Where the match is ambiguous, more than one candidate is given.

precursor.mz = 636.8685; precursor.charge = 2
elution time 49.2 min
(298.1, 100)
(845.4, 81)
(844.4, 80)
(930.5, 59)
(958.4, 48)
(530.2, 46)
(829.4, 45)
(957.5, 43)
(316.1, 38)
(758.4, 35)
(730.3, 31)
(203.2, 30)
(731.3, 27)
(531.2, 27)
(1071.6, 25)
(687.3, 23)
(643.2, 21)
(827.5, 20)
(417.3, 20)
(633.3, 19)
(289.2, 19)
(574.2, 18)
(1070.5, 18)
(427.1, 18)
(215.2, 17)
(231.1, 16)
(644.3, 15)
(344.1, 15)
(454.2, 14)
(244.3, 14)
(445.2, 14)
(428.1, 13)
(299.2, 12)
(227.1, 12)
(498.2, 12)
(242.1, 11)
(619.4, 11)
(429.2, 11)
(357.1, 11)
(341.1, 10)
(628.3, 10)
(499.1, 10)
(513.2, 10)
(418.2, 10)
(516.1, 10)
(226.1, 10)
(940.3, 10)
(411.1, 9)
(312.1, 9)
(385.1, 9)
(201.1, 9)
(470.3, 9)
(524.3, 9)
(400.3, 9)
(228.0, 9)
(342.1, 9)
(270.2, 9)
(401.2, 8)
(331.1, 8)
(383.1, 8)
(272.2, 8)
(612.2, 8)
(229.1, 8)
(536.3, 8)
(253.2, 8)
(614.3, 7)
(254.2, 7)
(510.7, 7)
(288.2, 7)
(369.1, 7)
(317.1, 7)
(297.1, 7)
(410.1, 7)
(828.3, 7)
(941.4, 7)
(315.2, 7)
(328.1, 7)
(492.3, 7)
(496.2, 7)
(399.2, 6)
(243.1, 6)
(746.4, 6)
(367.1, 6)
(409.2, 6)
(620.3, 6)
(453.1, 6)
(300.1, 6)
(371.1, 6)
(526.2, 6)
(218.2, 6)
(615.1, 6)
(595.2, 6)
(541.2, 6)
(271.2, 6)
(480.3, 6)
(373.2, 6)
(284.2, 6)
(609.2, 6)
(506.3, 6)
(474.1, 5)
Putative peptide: TTLLNSILQNR
Confidence: 99%
Competing matches: nothing close
Molecular formula: C54H97N17O18
Theoretical neutral mass: 1271.7197 Da
Precursor mass error: +2.1 ppm
Matched intensity: 32%
Bond coverage: 8 of 10
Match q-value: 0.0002
Source protein: Zinc chaperone YciC (yciC, P94400)
Species: Bacillus subtilis
Neutral mass: 1271.722 Da
Stretches of unproven order: N10-R11
What each peak is: 203.2 -> b2 | 288.2 -> a3 | 289.2 -> y2 | 298.1 -> b3-H2O | 316.1 -> b3 | 399.2 -> y3-H2O | 417.3 -> y3 | 429.2 -> b4 | 513.2 -> y4-NH3 | 526.2 -> b5-NH3 | 530.2 -> y4 | 612.2 -> b6-H2O | 643.2 -> y5 | 730.3 -> y6 | 844.4 -> y7 | 957.5 -> y8 | 1070.5 -> y9

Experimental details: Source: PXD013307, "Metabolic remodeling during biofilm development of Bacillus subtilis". Organism(s): Bacillus subtilis subsp. subtilis NCIB 3610 = ATCC 6051 = DSM 10. Experimental condition: strain: NCIB 3610; material: pellicle biofilm cells; time: 32 h. Proteolysis: trypsin. Fragmentation: HCD. The fragment scans are low resolution (about ±0.5 m/z).